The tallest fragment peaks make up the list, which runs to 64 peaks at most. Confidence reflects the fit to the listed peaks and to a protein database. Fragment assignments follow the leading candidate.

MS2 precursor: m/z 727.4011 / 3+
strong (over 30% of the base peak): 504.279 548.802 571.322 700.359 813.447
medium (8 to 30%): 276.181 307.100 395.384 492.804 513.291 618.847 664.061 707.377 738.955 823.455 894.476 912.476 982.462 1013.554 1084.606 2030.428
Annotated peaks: {"y5": 571.322, "y6": 700.359, "y7": 813.447, "y9": 1013.554, "y10": 1084.606, "b9": 912.476, "b9-H2O": 894.476}
Peptide candidates: {"AALAQQDLTLAASLLEPEVAR": 0.90}
PTMs: none
Monoisotopic mass: 2179.1848 Da
Precursor mass error: -1.5 ppm
Matched intensity: 60%
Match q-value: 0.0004
Protein: Spermine/spermidine synthase family protein (MXAN_5122, Q1D247)
Location: 856-876
Precursor neutral mass: 2179.181 Da

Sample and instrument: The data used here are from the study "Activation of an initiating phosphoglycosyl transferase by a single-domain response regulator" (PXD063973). The sample was sourced from Myxococcus xanthus DK 1622. The sample: strain: DK1622 background; material: cells. The proteins were cleaved with trypsin. Measured on Orbitrap Exploris 480 (HCD).